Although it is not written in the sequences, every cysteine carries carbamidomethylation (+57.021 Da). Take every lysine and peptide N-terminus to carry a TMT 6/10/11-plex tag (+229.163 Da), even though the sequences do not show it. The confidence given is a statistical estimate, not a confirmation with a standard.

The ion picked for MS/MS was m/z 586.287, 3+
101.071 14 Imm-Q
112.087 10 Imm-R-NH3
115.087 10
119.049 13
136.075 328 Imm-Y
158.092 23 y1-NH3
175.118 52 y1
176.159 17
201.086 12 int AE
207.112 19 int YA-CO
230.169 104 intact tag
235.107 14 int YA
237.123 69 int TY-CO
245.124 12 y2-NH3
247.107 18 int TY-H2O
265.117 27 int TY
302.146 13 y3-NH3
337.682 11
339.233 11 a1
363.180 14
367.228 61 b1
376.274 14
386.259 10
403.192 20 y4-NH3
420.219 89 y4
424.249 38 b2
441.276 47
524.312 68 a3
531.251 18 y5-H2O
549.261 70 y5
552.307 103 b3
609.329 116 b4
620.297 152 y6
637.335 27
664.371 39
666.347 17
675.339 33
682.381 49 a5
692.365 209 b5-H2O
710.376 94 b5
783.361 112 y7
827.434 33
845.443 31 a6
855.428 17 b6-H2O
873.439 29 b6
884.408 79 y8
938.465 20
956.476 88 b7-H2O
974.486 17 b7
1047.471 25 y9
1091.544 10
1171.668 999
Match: HGQGTYTYAETGSR, 99%
PTMs: only the fixed ones
Protein match: Radial spoke head 1 homolog (NEMVEDRAFT_v1g128910, A7SRL1)
Location: 122-135

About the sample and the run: The material is from Nematostella vectensis. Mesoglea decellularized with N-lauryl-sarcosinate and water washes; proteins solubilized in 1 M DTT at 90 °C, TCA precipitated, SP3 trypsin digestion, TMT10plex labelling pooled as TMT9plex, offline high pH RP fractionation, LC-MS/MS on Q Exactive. The sample: material: decellularized mesoglea (extracellular matrix). Protease: trypsin. Measurements were performed with Q Exactive as the instrument.